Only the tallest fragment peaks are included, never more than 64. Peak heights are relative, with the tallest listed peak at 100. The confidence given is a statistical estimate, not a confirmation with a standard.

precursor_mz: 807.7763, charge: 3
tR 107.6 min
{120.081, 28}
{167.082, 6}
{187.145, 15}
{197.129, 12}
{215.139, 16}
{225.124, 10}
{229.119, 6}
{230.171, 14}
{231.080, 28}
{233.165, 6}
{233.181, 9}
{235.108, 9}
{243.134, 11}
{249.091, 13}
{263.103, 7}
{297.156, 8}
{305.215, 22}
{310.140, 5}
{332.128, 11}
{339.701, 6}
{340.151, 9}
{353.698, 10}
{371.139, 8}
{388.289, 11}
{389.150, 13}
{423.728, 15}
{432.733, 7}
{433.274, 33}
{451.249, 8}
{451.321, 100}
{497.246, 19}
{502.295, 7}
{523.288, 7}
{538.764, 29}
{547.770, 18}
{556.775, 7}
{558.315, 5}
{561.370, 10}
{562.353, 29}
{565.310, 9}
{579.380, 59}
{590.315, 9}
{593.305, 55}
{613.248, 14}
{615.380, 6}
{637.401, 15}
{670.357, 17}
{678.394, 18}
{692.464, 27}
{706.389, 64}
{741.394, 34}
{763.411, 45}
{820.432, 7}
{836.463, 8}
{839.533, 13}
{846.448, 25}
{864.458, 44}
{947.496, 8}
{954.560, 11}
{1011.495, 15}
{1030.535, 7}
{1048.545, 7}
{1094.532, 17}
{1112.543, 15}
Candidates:
* [TMTpro]-QC[Carbamidomethyl]IGTM[Oxidation]TIEIDFLQK[TMTpro] (confidence 0.99)
Modifications: a TMTpro tag on the N-terminus, carbamidomethylation on C2, oxidation on M6 and a TMTpro tag on K15
Molecular formula: C94[13C]14H179N21[15N]4O32S2
Error: +5.4 ppm
Explained intensity: 69%
Backbone bonds with an ion: 12 of 14
Order not shown by the fragments: I8-I10
Peak assignments:
451.32 y1 +K[TMTpro]
579.38 y2 +Q
692.46 y3 +L
839.53 y4 +F
954.56 y5 +D
433.27 b1 +[TMTpro]-Q
593.31 b2 +C[Carbamidomethyl]
706.39 b3 +I
763.41 b4 +G
864.46 b5 +T
1011.50 b6 +M[Oxidation]
1112.54 b7 +T
561.37 y2-18
562.35 y2-17
846.45 b5-18
947.50 b6-64
1048.55 b7-64
1094.53 b7-18
565.31 a2
678.39 a3
836.46 a5
187.15 int. TI-28
197.13 int. TI-18
215.14 int. TI
225.12 int. IE-18
229.12 int. ID
231.08 int. TM[Oxidation]-18
235.11 int. DF-28
243.13 int. IE
249.09 int. TM[Oxidation]
263.10 int. DF
120.08 Imm-F
305.22 tag ion

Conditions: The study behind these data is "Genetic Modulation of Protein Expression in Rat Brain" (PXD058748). The sample was sourced from Rattus norvegicus. Sample conditions: material: whole brain. The proteins were cleaved with trypsin. Measured on Orbitrap Fusion (HCD).